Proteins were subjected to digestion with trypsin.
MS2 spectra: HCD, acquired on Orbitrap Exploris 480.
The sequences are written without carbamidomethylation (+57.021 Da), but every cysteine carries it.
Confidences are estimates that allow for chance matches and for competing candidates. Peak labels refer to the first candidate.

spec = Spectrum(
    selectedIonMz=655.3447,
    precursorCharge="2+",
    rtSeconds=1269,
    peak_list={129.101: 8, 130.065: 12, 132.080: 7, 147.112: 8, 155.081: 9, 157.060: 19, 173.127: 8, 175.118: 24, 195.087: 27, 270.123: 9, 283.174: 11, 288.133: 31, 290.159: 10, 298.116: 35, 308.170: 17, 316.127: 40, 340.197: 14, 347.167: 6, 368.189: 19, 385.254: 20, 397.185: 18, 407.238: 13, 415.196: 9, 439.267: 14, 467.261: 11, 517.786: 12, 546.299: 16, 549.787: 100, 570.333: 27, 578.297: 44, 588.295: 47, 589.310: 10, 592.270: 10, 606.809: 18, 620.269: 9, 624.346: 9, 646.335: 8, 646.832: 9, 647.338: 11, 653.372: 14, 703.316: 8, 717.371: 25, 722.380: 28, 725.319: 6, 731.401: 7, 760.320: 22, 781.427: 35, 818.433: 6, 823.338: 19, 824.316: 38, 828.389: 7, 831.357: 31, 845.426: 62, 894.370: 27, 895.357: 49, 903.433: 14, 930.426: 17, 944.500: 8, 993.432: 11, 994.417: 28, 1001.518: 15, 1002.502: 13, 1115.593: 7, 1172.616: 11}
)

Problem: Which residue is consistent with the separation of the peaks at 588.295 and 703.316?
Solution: Delta = 115.021; match: aspartate (D) (residue mass 115.027).

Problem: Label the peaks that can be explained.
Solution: {"y(10)-NH3²⁺": 549.79, "y(5)": 588.30, "y(11)-NH3²⁺": 578.30, "b(7)": 722.38, "b(2)": 195.09, "b(3)": 308.17, "y(8)": 903.43, "b(4)": 407.24, "y(9)": 1002.50, "y(11)": 1172.62, "precursor-NH3²⁺+i": 647.34, "b(3)-H2O": 290.16, "precursor-NH3²⁺": 646.83, "y(6)": 703.32, "y(1)-H2O": 129.10, "precursor-H2O²⁺": 646.34, "y(1)": 147.11, "y(10)": 1115.59}

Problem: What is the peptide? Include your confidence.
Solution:
1. HGLVTVDPTNEK (confidence 90%)

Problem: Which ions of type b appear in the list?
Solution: b2, b3, b4 and b7.

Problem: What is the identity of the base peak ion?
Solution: The peak at m/z 549.787 is the ion y(10)-NH3²⁺, which here means the last 10 residues (LVTVDPTNEK), charge 2+ after loss of ammonia.